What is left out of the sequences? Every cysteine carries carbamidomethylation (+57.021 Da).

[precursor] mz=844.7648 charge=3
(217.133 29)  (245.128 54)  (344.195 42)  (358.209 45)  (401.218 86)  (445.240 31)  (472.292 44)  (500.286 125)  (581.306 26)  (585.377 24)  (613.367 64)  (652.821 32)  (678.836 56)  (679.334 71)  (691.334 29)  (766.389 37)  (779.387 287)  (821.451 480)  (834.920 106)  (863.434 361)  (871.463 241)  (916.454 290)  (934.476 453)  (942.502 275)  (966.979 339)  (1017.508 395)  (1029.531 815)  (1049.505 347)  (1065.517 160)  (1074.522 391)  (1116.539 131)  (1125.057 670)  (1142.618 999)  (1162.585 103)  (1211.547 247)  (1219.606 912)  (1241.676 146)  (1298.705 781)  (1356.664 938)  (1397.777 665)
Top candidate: LGLTNTTFQTVHGLDAPGQFSTAR
Match confidence: 0.99
Chemical formula: C111H174N32O36
Monoisotopic mass: 2531.2769 Da
Error: -1.7 ppm
Measured neutral mass: 2531.273 Da
Order taken from the database: L1-L3, F8-V11, G18-Q19, F20-R24
What each peak is: 581.306 (y5), 678.836 (y13(2+)), 679.334 (y13(2+) 13C), 766.389 (y7), 863.434 (y8), 916.454 (y17(2+)), 934.476 (y9), 966.979 (y18(2+)), 1017.508 (y19(2+)), 1049.505 (y10), 1065.517 (y20-H2O(2+)), 1074.522 (y20(2+)), 1116.539 (y21-NH3(2+)), 1125.057 (y21(2+)), 1162.585 (y11), 1219.606 (y12), 1356.664 (y13)

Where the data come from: Digestion protease: trypsin. MS instrument: Q Exactive.